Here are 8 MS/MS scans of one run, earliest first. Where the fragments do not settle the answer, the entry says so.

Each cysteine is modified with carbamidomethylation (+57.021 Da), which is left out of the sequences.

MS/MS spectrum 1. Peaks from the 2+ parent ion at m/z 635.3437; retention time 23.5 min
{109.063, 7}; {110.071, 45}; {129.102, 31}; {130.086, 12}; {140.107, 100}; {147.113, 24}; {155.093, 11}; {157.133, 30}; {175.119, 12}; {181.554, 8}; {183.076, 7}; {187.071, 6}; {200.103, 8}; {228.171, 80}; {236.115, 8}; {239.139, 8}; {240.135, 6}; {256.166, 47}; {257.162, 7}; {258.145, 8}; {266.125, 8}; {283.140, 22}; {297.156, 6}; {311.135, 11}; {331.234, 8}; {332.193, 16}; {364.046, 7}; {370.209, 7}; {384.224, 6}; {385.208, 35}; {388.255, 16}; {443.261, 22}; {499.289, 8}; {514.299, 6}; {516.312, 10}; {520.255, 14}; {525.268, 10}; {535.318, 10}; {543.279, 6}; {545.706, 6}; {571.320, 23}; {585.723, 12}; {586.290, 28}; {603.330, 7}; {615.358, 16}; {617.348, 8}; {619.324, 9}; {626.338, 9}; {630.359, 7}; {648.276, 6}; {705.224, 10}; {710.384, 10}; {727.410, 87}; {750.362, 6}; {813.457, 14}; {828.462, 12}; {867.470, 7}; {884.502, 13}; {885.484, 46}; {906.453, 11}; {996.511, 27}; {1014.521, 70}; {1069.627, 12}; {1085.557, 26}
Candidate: K(+56.03)AEGTPNQGK(+56.03)K, 90%
Fragment annotation:
{109.063, 7} "?"; {110.071, 45} "?"; {129.102, 31} "y1-18"; {130.086, 12} "y1-17"; {140.107, 100} "?"; {147.113, 24} "y1"; {155.093, 11} "?"; {157.133, 30} "a1"; {175.119, 12} "?"; {181.554, 8} "?"; {183.076, 7} "?"; {187.071, 6} "internal-EG"; {200.103, 8} "?"; {228.171, 80} "a2"; {236.115, 8} "?"; {239.139, 8} "b2-17"; {240.135, 6} "?"; {256.166, 47} "b2"; {257.162, 7} "?"; {258.145, 8} "?"; {266.125, 8} "?"; {283.140, 22} "?"; {297.156, 6} "?"; {311.135, 11} "?"; {331.234, 8} "y2"; {332.193, 16} "?"; {364.046, 7} "?"; {370.209, 7} "internal-QGK(+56.03)"; {384.224, 6} "?"; {385.208, 35} "b3"; {388.255, 16} "y3"; {443.261, 22} "?"; {499.289, 8} "y4-17"; {514.299, 6} "?"; {516.312, 10} "y4"; {520.255, 14} "?"; {525.268, 10} "b5-18"; {535.318, 10} "?"; {543.279, 6} "b5"; {545.706, 6} "?"; {571.320, 23} "?"; {585.723, 12} "?"; {586.290, 28} "?"; {603.330, 7} "?"; {615.358, 16} "?"; {617.348, 8} "?"; {619.324, 9} "?"; {626.338, 9} "prec-18^2+"; {630.359, 7} "y5"; {648.276, 6} "?"; {705.224, 10} "?"; {710.384, 10} "y6-17"; {727.410, 87} "y6"; {750.362, 6} "?"; {813.457, 14} "?"; {828.462, 12} "y7"; {867.470, 7} "y8-18"; {884.502, 13} "?"; {885.484, 46} "y8"; {906.453, 11} "?"; {996.511, 27} "y9-18"; {1014.521, 70} "y9"; {1069.627, 12} "?"; {1085.557, 26} "y10"

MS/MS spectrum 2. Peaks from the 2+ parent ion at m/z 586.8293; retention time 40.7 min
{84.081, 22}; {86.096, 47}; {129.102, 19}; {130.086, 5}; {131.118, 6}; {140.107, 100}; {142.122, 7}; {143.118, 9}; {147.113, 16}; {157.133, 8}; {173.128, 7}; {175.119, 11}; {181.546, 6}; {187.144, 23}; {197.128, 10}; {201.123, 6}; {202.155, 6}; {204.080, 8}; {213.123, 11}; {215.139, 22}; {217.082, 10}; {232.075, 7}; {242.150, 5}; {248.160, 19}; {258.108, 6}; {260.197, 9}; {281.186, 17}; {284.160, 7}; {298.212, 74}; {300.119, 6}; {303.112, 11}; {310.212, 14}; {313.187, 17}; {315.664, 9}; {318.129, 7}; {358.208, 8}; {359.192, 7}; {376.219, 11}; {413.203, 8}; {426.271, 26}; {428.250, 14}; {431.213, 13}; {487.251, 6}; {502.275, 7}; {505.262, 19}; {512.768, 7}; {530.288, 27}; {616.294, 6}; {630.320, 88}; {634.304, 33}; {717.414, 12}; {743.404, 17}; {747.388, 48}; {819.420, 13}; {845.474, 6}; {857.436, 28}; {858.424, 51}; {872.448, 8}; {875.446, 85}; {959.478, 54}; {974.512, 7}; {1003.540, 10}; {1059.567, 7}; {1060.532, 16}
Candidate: LK(+56.03)QIEEQTK, 90%
Fragment annotation:
{84.081, 22} "imm(K-17)"; {86.096, 47} "imm(L/I)"; {129.102, 19} "y1-18"; {130.086, 5} "y1-17"; {131.118, 6} "?"; {140.107, 100} "?"; {142.122, 7} "?"; {143.118, 9} "?"; {147.113, 16} "y1"; {157.133, 8} "?"; {173.128, 7} "?"; {175.119, 11} "?"; {181.546, 6} "?"; {187.144, 23} "?"; {197.128, 10} "?"; {201.123, 6} "?"; {202.155, 6} "?"; {204.080, 8} "?"; {213.123, 11} "?"; {215.139, 22} "?"; {217.082, 10} "?"; {232.075, 7} "?"; {242.150, 5} "internal-QI"; {248.160, 19} "y2"; {258.108, 6} "internal-EQ"; {260.197, 9} "?"; {281.186, 17} "b2-17"; {284.160, 7} "?"; {298.212, 74} "b2"; {300.119, 6} "?"; {303.112, 11} "?"; {310.212, 14} "?"; {313.187, 17} "internal-K(+56.03)Q"; {315.664, 9} "?"; {318.129, 7} "?"; {358.208, 8} "y3-18"; {359.192, 7} "y3-17"; {376.219, 11} "y3"; {413.203, 8} "?"; {426.271, 26} "b3"; {428.250, 14} "?"; {431.213, 13} "?"; {487.251, 6} "y4-18"; {502.275, 7} "?"; {505.262, 19} "y4"; {512.768, 7} "?"; {530.288, 27} "y8^2+"; {616.294, 6} "y5-18"; {630.320, 88} "?"; {634.304, 33} "y5"; {717.414, 12} "?"; {743.404, 17} "?"; {747.388, 48} "y6"; {819.420, 13} "?"; {845.474, 6} "?"; {857.436, 28} "y7-18"; {858.424, 51} "y7-17"; {872.448, 8} "?"; {875.446, 85} "y7"; {959.478, 54} "?"; {974.512, 7} "?"; {1003.540, 10} "?"; {1059.567, 7} "y8"; {1060.532, 16} "?"

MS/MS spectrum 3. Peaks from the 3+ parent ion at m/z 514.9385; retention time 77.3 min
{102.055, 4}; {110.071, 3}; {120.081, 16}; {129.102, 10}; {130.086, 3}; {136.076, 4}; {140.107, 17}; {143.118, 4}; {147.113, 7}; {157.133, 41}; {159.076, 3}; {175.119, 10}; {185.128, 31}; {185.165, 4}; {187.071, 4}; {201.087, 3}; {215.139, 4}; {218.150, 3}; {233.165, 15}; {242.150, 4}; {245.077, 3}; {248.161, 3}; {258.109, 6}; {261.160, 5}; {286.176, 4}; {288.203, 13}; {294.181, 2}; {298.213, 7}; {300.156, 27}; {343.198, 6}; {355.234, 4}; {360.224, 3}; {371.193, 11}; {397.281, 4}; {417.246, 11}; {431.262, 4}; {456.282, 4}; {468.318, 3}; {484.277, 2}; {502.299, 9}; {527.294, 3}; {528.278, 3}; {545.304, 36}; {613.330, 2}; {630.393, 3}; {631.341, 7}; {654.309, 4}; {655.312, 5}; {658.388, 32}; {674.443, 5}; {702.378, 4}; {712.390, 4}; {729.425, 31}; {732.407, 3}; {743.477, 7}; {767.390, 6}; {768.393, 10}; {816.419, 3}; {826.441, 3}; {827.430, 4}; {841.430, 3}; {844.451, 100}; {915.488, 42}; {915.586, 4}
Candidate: IK(+56.03)VAEDEAEAAAAAK, 40%; alternatively anything else, 60%
Fragment annotation:
{102.055, 4} "imm(E)"; {110.071, 3} "?"; {120.081, 16} "?"; {129.102, 10} "y1-18"; {130.086, 3} "y1-17"; {136.076, 4} "?"; {140.107, 17} "?"; {143.118, 4} "?"; {147.113, 7} "y1"; {157.133, 41} "?"; {159.076, 3} "?"; {175.119, 10} "?"; {185.128, 31} "?"; {185.165, 4} "?"; {187.071, 4} "?"; {201.087, 3} "?"; {215.139, 4} "?"; {218.150, 3} "y2"; {233.165, 15} "?"; {242.150, 4} "?"; {245.077, 3} "?"; {248.161, 3} "?"; {258.109, 6} "?"; {261.160, 5} "?"; {286.176, 4} "?"; {288.203, 13} "?"; {294.181, 2} "?"; {298.213, 7} "b2"; {300.156, 27} "?"; {343.198, 6} "y4-17"; {355.234, 4} "?"; {360.224, 3} "y4"; {371.193, 11} "?"; {397.281, 4} "b3"; {417.246, 11} "?"; {431.262, 4} "y5"; {456.282, 4} "?"; {468.318, 3} "b4"; {484.277, 2} "?"; {502.299, 9} "y6"; {527.294, 3} "?"; {528.278, 3} "?"; {545.304, 36} "?"; {613.330, 2} "y7-18"; {630.393, 3} "?"; {631.341, 7} "y7"; {654.309, 4} "?"; {655.312, 5} "?"; {658.388, 32} "?"; {674.443, 5} "?"; {702.378, 4} "y8"; {712.390, 4} "b6"; {729.425, 31} "?"; {732.407, 3} "?"; {743.477, 7} "?"; {767.390, 6} "?"; {768.393, 10} "?"; {816.419, 3} "?"; {826.441, 3} "?"; {827.430, 4} "?"; {841.430, 3} "b7"; {844.451, 100} "?"; {915.488, 42} "?"; {915.586, 4} "?"

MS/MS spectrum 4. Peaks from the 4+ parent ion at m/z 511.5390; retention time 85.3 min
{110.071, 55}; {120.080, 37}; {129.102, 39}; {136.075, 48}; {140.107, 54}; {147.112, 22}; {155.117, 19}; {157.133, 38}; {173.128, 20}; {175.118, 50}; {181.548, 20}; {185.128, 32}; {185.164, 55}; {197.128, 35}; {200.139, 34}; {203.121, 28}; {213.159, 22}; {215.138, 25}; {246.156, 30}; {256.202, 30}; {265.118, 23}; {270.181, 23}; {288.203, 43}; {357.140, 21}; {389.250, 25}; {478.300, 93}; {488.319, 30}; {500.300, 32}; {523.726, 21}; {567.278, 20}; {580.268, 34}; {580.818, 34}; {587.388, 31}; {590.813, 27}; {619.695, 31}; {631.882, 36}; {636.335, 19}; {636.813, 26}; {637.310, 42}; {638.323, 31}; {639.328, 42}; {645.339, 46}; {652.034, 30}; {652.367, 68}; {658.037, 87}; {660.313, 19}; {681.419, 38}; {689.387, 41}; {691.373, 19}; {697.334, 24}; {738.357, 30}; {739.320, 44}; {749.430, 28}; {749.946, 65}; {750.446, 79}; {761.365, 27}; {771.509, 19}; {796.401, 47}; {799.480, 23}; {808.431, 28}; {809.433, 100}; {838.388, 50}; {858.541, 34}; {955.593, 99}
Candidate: AN(+0.98)GTTVHVGIHPSK(+56.03)VVITR, 90%
Fragment annotation:
{110.071, 55} "imm(H)"; {120.080, 37} "?"; {129.102, 39} "?"; {136.075, 48} "?"; {140.107, 54} "?"; {147.112, 22} "?"; {155.117, 19} "?"; {157.133, 38} "?"; {173.128, 20} "?"; {175.118, 50} "y1"; {181.548, 20} "?"; {185.128, 32} "?"; {185.164, 55} "?"; {197.128, 35} "?"; {200.139, 34} "?"; {203.121, 28} "?"; {213.159, 22} "?"; {215.138, 25} "?"; {246.156, 30} "?"; {256.202, 30} "?"; {265.118, 23} "?"; {270.181, 23} "internal-VGI"; {288.203, 43} "?"; {357.140, 21} "?"; {389.250, 25} "y3"; {478.300, 93} "y8^2+"; {488.319, 30} "y4"; {500.300, 32} "y13^3+"; {523.726, 21} "?"; {567.278, 20} "?"; {580.268, 34} "?"; {580.818, 34} "?"; {587.388, 31} "y5"; {590.813, 27} "?"; {619.695, 31} "y17^3+"; {631.882, 36} "y11^2+"; {636.335, 19} "?"; {636.813, 26} "?"; {637.310, 42} "?"; {638.323, 31} "?"; {639.328, 42} "?"; {645.339, 46} "?"; {652.034, 30} "?"; {652.367, 68} "?"; {658.037, 87} "y18^3+"; {660.313, 19} "?"; {681.419, 38} "y12^2+"; {689.387, 41} "?"; {691.373, 19} "?"; {697.334, 24} "?"; {738.357, 30} "?"; {739.320, 44} "?"; {749.430, 28} "?"; {749.946, 65} "y13^2+"; {750.446, 79} "y13^2+ M+1"; {761.365, 27} "?"; {771.509, 19} "y6"; {796.401, 47} "?"; {799.480, 23} "y14^2+"; {808.431, 28} "?"; {809.433, 100} "?"; {838.388, 50} "?"; {858.541, 34} "y7"; {955.593, 99} "y8"

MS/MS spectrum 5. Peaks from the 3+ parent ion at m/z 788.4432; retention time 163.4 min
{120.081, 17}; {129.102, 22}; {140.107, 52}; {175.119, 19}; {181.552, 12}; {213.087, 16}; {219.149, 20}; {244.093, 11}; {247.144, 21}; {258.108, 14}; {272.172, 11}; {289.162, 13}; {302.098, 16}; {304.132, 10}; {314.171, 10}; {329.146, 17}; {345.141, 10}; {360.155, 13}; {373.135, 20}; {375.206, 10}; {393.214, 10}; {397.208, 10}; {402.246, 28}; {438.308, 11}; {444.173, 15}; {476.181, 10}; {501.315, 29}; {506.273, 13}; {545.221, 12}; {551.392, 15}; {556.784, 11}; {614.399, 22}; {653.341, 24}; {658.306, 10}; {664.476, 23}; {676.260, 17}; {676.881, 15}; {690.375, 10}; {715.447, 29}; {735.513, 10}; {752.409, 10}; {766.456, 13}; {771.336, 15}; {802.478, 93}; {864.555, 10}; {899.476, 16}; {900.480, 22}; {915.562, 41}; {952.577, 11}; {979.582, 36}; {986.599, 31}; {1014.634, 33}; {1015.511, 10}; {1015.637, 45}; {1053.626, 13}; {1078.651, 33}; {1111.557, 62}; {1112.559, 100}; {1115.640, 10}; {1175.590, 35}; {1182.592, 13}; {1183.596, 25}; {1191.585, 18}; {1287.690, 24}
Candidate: FVIKPIDK(+56.03)K(+56.03)APDFVFYAPR, 65%; alternatively FVIK(+56.03)PIDKK(+56.03)APDFVFYAPR, 10%; alternatively FVIK(+56.03)PIDK(+56.03)KAPDFVFYAPR, 10%
Fragment annotation, assuming the first:
{120.081, 17} "imm(F)"; {129.102, 22} "?"; {140.107, 52} "?"; {175.119, 19} "y1"; {181.552, 12} "?"; {213.087, 16} "?"; {219.149, 20} "a2"; {244.093, 11} "?"; {247.144, 21} "b2"; {258.108, 14} "?"; {272.172, 11} "y2"; {289.162, 13} "?"; {302.098, 16} "?"; {304.132, 10} "?"; {314.171, 10} "?"; {329.146, 17} "?"; {345.141, 10} "?"; {360.155, 13} "?"; {373.135, 20} "?"; {375.206, 10} "?"; {393.214, 10} "?"; {397.208, 10} "?"; {402.246, 28} "?"; {438.308, 11} "?"; {444.173, 15} "?"; {476.181, 10} "?"; {501.315, 29} "?"; {506.273, 13} "y4"; {545.221, 12} "?"; {551.392, 15} "?"; {556.784, 11} "?"; {614.399, 22} "?"; {653.341, 24} "y5"; {658.306, 10} "?"; {664.476, 23} "?"; {676.260, 17} "?"; {676.881, 15} "?"; {690.375, 10} "?"; {715.447, 29} "?"; {735.513, 10} "?"; {752.409, 10} "y6"; {766.456, 13} "?"; {771.336, 15} "?"; {802.478, 93} "?"; {864.555, 10} "?"; {899.476, 16} "y7"; {900.480, 22} "?"; {915.562, 41} "?"; {952.577, 11} "?"; {979.582, 36} "?"; {986.599, 31} "?"; {1014.634, 33} "?"; {1015.511, 10} "?"; {1015.637, 45} "?"; {1053.626, 13} "?"; {1078.651, 33} "?"; {1111.557, 62} "y9"; {1112.559, 100} "?"; {1115.640, 10} "?"; {1175.590, 35} "?"; {1182.592, 13} "y10"; {1183.596, 25} "?"; {1191.585, 18} "?"; {1287.690, 24} "?"

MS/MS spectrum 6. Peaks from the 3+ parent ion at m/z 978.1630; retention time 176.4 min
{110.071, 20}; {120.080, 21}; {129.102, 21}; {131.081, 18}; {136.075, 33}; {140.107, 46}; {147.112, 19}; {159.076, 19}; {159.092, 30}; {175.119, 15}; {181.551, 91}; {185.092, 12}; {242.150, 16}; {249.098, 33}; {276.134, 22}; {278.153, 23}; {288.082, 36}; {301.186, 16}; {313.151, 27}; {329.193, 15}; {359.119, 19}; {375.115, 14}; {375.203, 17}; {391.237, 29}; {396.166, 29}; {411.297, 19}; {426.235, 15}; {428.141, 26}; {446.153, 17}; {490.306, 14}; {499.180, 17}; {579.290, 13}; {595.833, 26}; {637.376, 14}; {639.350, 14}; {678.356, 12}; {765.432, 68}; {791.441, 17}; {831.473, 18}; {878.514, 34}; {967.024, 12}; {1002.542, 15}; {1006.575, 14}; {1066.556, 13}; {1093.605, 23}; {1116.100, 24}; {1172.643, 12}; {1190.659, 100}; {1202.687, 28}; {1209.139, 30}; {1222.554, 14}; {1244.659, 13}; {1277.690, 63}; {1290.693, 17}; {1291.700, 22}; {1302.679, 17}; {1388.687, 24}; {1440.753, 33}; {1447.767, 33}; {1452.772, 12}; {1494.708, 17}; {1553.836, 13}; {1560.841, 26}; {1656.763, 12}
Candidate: ASNGDAWVEAHGK(+56.03)LYSPSQIGAFVLMK, 90%
Fragment annotation:
{110.071, 20} "imm(H)"; {120.080, 21} "imm(F)"; {129.102, 21} "y1-18"; {131.081, 18} "a2"; {136.075, 33} "imm(Y)"; {140.107, 46} "?"; {147.112, 19} "y1"; {159.076, 19} "b2"; {159.092, 30} "imm(W)"; {175.119, 15} "?"; {181.551, 91} "?"; {185.092, 12} "internal-SP"; {242.150, 16} "internal-GK(+56.03)"; {249.098, 33} "?"; {276.134, 22} "internal-GAF"; {278.153, 23} "y2"; {288.082, 36} "?"; {301.186, 16} "?"; {313.151, 27} "internal-PSQ"; {329.193, 15} "?"; {359.119, 19} "?"; {375.115, 14} "?"; {375.203, 17} "internal-GAFV"; {391.237, 29} "y3"; {396.166, 29} "?"; {411.297, 19} "?"; {426.235, 15} "internal-PSQI"; {428.141, 26} "b5-17"; {446.153, 17} "?"; {490.306, 14} "y4"; {499.180, 17} "b6-17"; {579.290, 13} "?"; {595.833, 26} "y11^2+"; {637.376, 14} "y5"; {639.350, 14} "y12^2+"; {678.356, 12} "?"; {765.432, 68} "y7"; {791.441, 17} "?"; {831.473, 18} "?"; {878.514, 34} "y8"; {967.024, 12} "?"; {1002.542, 15} "?"; {1006.575, 14} "y9"; {1066.556, 13} "y19^2+"; {1093.605, 23} "y10"; {1116.100, 24} "y20^2+"; {1172.643, 12} "y11-18"; {1190.659, 100} "y11"; {1202.687, 28} "?"; {1209.139, 30} "y21^2+"; {1222.554, 14} "?"; {1244.659, 13} "y22^2+"; {1277.690, 63} "y12"; {1290.693, 17} "?"; {1291.700, 22} "?"; {1302.679, 17} "?"; {1388.687, 24} "?"; {1440.753, 33} "y13"; {1447.767, 33} "?"; {1452.772, 12} "?"; {1494.708, 17} "?"; {1553.836, 13} "y14"; {1560.841, 26} "?"; {1656.763, 12} "?"

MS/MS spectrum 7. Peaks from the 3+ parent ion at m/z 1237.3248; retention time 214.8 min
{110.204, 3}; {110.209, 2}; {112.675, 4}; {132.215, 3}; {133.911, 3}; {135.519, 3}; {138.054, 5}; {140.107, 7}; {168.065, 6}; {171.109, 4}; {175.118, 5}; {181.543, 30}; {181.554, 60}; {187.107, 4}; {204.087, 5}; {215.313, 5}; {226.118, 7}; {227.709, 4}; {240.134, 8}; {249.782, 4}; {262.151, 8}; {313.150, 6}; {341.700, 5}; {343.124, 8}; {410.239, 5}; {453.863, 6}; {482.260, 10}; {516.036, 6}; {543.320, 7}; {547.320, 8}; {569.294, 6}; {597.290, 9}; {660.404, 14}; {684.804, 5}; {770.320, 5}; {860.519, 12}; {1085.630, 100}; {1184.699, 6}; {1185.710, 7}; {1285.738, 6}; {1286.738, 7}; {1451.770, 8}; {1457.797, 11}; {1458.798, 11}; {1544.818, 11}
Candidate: EATTLAN(+0.98)GVLASLNLPAAIEDVSGDTVPQSILTK(+56.03)SR selected as M+1, 30%; alternatively EATTLANGVLASLN(+0.98)LPAAIEDVSGDTVPQSILTK(+56.03)SR selected as M+1, 5%; alternatively anything else, 65%
Fragment annotation, assuming the first:
{110.204, 3} "?"; {110.209, 2} "?"; {112.675, 4} "?"; {132.215, 3} "?"; {133.911, 3} "?"; {135.519, 3} "?"; {138.054, 5} "?"; {140.107, 7} "?"; {168.065, 6} "?"; {171.109, 4} "?"; {175.118, 5} "y1"; {181.543, 30} "?"; {181.554, 60} "?"; {187.107, 4} "internal-VS"; {204.087, 5} "?"; {215.313, 5} "?"; {226.118, 7} "internal-PQ"; {227.709, 4} "?"; {240.134, 8} "internal-PAA"; {249.782, 4} "?"; {262.151, 8} "y2"; {313.150, 6} "internal-PQS"; {341.700, 5} "?"; {343.124, 8} "?"; {410.239, 5} "?"; {453.863, 6} "?"; {482.260, 10} "internal-PAAIE"; {516.036, 6} "?"; {543.320, 7} "y9^2+"; {547.320, 8} "y4"; {569.294, 6} "b6-18"; {597.290, 9} "internal-PAAIED"; {660.404, 14} "y5"; {684.804, 5} "?"; {770.320, 5} "?"; {860.519, 12} "y7"; {1085.630, 100} "y9"; {1184.699, 6} "y10"; {1185.710, 7} "y10 M+1"; {1285.738, 6} "y11"; {1286.738, 7} "y11 M+1"; {1451.770, 8} "b15-18"; {1457.797, 11} "y13"; {1458.798, 11} "y13 M+1"; {1544.818, 11} "y14"

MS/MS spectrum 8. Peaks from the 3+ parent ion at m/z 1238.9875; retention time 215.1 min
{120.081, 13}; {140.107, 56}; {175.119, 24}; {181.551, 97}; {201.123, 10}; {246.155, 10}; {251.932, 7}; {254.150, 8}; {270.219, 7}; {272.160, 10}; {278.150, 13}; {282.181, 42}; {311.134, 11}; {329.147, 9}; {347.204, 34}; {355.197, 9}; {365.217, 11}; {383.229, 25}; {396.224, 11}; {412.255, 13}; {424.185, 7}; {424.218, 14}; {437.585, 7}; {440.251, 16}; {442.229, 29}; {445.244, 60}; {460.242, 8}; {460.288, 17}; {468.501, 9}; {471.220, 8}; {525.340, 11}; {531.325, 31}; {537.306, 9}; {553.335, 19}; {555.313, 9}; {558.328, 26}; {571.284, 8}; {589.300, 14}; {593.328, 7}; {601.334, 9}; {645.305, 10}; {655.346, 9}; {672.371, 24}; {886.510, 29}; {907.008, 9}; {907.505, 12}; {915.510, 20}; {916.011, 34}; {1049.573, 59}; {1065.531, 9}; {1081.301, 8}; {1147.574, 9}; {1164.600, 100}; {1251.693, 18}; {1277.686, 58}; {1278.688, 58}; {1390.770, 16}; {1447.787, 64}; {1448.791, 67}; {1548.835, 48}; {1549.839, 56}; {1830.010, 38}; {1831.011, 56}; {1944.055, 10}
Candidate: ISATSIFFESMPYK(+56.03)LNPK(+56.03)TGLIDYNQLALTAR, 90%
Fragment annotation:
{120.081, 13} "imm(F)"; {140.107, 56} "?"; {175.119, 24} "y1"; {181.551, 97} "?"; {201.123, 10} "b2"; {246.155, 10} "y2"; {251.932, 7} "?"; {254.150, 8} "b3-18"; {270.219, 7} "?"; {272.160, 10} "b3"; {278.150, 13} "?"; {282.181, 42} "internal-PK(+56.03)"; {311.134, 11} "?"; {329.147, 9} "?"; {347.204, 34} "y3"; {355.197, 9} "b4-18"; {365.217, 11} "internal-PK(+56.03)T-18"; {383.229, 25} "internal-PK(+56.03)T"; {396.224, 11} "internal-NPK(+56.03)"; {412.255, 13} "internal-K(+56.03)LN"; {424.185, 7} "internal-FFE"; {424.218, 14} "?"; {437.585, 7} "?"; {440.251, 16} "internal-PK(+56.03)TG"; {442.229, 29} "b5-18"; {445.244, 60} "internal-PYK(+56.03)"; {460.242, 8} "b5"; {460.288, 17} "y4"; {468.501, 9} "?"; {471.220, 8} "?"; {525.340, 11} "?"; {531.325, 31} "y5"; {537.306, 9} "?"; {553.335, 19} "internal-PK(+56.03)TGL"; {555.313, 9} "b6-18"; {558.328, 26} "internal-PYK(+56.03)L"; {571.284, 8} "?"; {589.300, 14} "?"; {593.328, 7} "?"; {601.334, 9} "?"; {645.305, 10} "?"; {655.346, 9} "?"; {672.371, 24} "internal-PYK(+56.03)LN"; {886.510, 29} "y8"; {907.008, 9} "?"; {907.505, 12} "?"; {915.510, 20} "y16^2+"; {916.011, 34} "y16^2+ M+1"; {1049.573, 59} "y9"; {1065.531, 9} "b10-18"; {1081.301, 8} "?"; {1147.574, 9} "y10-17"; {1164.600, 100} "y10"; {1251.693, 18} "?"; {1277.686, 58} "y11"; {1278.688, 58} "y11 M+1"; {1390.770, 16} "y12"; {1447.787, 64} "y13"; {1448.791, 67} "y13 M+1"; {1548.835, 48} "y14"; {1549.839, 56} "y14 M+1"; {1830.010, 38} "y16"; {1831.011, 56} "y16 M+1"; {1944.055, 10} "y17"

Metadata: The study covers Escherichia coli and Homo sapiens. The study tests whether pre-fixing cells with 4% formaldehyde, optionally followed by Triton X-100 permeabilization, preserves cell structure and improves in situ protein labeling and crosslinking for crosslinking mass spectrometry. These runs are monovalent NHS-ester labeling experiments in A549 lung carcinoma cells, comparing live cells with formaldehyde-fixed and fixed plus permeabilized cells, to measure the percent of the proteome labeled. Experimental condition: strain: A549; material: cells; treatment: 4% formaldehyde fixation; dose: 1 mM labeling reagent; time: 30 min labeling; medium: Ham's F-12K with 10% FBS. Digestion: trypsin. The mass spectrometer used was Orbitrap Eclipse, with HCD as the fragmentation method.